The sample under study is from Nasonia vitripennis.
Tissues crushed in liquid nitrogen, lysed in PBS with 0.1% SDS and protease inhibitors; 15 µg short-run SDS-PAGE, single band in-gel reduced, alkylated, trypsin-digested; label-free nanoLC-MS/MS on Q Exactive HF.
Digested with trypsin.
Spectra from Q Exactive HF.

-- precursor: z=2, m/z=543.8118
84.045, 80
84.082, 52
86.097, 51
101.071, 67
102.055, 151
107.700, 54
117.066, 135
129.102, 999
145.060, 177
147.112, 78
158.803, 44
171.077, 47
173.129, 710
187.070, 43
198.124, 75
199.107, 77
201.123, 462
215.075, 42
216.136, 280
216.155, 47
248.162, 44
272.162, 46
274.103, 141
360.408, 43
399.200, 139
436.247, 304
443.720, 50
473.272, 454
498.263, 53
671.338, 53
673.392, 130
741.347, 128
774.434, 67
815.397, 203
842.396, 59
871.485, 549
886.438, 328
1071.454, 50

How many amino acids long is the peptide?
Length: 10 residues.

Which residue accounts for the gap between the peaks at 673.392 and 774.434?
Gap of 101.042 observed, consistent with residue mass 101.048 for threonine (T).

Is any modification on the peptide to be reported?
Nope.

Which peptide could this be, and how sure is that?
- SKPTTVPQTK	firm, 99%

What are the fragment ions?
y1 +K (147.112); y2 +T (248.162); y4 +PQ (473.272); y6 +TV (673.392); y7 +T (774.434); y8 +P (871.485); y8²⁺ (436.247); b2 +SK (216.136); y1-H2O (129.102); b2-H2O (198.124); b2-NH3 (199.107); b5-NH3 (498.263); Imm-Q-NH3 (84.045); Imm-K-NH3 (84.082); Imm-Q (101.071)